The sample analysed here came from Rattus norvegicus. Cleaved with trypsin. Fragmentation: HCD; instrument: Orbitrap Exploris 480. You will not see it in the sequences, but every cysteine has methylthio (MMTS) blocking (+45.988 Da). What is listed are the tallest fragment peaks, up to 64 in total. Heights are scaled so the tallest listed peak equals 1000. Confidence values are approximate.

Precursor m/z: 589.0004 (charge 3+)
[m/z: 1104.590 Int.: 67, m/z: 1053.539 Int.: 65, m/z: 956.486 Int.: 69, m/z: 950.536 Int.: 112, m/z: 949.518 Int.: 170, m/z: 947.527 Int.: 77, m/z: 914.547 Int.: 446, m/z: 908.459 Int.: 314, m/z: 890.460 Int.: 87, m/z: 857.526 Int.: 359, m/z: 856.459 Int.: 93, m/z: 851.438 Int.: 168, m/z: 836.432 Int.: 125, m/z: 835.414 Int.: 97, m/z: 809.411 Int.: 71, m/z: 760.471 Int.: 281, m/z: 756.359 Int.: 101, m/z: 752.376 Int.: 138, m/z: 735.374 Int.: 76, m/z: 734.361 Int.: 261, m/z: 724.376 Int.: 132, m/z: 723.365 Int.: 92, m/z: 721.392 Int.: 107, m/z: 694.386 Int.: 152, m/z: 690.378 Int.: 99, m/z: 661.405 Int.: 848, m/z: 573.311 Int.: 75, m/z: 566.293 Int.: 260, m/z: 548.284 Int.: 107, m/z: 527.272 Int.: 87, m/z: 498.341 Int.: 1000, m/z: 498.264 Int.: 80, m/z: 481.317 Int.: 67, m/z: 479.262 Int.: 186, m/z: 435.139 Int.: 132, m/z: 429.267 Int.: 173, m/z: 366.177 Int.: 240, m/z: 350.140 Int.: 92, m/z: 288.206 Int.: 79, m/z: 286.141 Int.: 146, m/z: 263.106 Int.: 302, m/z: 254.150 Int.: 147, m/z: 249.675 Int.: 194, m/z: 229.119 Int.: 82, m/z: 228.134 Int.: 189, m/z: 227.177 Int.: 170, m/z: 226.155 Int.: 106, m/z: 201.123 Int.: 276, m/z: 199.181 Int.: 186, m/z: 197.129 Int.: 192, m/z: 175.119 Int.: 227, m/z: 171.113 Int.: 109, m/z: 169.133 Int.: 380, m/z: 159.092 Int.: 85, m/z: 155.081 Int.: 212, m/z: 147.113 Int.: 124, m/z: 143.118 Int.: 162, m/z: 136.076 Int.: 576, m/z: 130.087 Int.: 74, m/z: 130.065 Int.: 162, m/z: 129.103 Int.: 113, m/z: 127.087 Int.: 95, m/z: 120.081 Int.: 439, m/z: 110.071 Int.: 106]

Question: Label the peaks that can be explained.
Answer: y1 (175.119), y2 (288.206), y4 (498.341), y4²⁺ (249.675), y5 (661.405), y6 (760.471), y7 (857.526), y7²⁺ (429.267), y8 (914.547), b2 (229.119), b3 (366.177), b4 (479.262), b5 (566.293), b6 (752.376), b7 (851.438), b8 (908.459), b10 (1104.590), y4-NH3 (481.317), b5-H2O (548.284), b6-H2O (734.361), b8-H2O (890.460), a2 (201.123), a6 (724.376), GP-CO internal (127.087), GP internal (155.081), PV-CO internal (169.133), PV internal (197.129), IL-CO internal (199.181), IL internal (227.177), VGP internal (254.150), imm H (110.071), imm Y (136.076), imm W (159.092)

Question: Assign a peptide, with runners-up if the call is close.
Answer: DIHLSWVGPVYPILR, 99%